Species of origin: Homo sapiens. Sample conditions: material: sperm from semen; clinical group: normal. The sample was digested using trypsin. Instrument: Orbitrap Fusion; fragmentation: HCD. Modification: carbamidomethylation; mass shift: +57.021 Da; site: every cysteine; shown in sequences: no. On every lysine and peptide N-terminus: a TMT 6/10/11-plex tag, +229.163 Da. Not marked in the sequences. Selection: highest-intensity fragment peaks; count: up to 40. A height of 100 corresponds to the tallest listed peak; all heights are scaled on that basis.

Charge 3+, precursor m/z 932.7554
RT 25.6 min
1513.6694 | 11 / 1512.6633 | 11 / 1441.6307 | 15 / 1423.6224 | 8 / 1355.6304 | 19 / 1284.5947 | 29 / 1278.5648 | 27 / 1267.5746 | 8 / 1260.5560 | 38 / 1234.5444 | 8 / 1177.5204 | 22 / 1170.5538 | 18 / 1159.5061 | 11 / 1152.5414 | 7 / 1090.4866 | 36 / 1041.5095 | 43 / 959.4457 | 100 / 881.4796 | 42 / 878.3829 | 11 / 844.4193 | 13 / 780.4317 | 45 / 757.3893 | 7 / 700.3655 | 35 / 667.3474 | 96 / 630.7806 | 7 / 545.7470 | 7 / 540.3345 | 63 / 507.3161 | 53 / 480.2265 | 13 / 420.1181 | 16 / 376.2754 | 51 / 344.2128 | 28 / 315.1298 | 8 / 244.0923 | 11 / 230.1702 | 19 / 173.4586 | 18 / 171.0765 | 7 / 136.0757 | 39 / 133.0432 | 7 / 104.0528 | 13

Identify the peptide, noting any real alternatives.
NPVCGSDMSTYANECTLCMK
Match confidence: very high, 99%

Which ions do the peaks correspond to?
[(959.4457, "b7"), (667.3474, "y3"), (540.3345, "b3"), (507.3161, "y2"), (376.2754, "y1"), (780.4317, "y4"), (1041.5095, "y6"), (881.4796, "y5"), (136.0757, "Imm-Y"), (1260.5560, "b10-18"), (1090.4866, "b8"), (700.3655, "b4"), (1284.5947, "y8"), (344.2128, "b1"), (1278.5648, "b10"), (1177.5204, "b9"), (230.1702, "tag ion"), (1355.6304, "y9"), (1170.5538, "y7"), (420.1181, "CGSD internal"), (1441.6307, "b11"), (104.0528, "Imm-M"), (844.4193, "b6"), (1513.6694, "b12 iso1"), (1512.6633, "b12"), (1159.5061, "b9-18"), (244.0923, "NE internal"), (1423.6224, "b11-18"), (1267.5746, "y8-17"), (315.1298, "ANE internal"), (757.3893, "b5"), (1152.5414, "y7-18"), (133.0432, "Imm-C(cam)")]

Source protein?
Serine protease inhibitor Kazal-type 2 (SPINK2, P20155), residues 49 to 68.